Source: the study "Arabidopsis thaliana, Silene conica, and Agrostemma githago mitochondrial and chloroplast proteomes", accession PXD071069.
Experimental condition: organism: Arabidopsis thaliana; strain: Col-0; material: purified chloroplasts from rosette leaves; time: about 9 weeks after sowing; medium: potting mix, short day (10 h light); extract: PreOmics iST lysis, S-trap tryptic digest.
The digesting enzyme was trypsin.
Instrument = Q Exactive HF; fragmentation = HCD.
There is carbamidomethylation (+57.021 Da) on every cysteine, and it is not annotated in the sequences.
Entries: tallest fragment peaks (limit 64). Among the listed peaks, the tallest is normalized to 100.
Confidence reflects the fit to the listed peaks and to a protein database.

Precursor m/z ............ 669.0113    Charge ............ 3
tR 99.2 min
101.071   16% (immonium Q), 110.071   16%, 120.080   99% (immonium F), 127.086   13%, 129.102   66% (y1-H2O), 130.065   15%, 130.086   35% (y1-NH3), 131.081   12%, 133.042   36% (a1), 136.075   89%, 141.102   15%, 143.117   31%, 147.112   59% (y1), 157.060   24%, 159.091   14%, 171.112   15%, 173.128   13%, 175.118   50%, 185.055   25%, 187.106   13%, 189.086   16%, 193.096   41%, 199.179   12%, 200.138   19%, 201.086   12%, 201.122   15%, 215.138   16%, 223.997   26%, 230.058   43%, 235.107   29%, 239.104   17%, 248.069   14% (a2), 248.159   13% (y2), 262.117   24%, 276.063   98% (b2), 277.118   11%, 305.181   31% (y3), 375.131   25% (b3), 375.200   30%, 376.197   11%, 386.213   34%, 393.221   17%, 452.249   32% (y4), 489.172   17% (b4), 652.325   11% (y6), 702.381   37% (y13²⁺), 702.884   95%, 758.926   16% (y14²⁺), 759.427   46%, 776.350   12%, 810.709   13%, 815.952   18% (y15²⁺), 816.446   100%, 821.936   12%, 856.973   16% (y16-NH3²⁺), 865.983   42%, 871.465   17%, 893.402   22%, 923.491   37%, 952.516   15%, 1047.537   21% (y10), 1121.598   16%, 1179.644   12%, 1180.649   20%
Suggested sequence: CDVNISIRPIGQAEFGTK (0.99)
PTMs: only the fixed ones
Precursor error: +1.1 ppm
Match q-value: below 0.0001
Measured neutral mass: 2004.012 Da
Stretches of unproven order: C1-D2, S6-R8, P9-Q12, A13-E14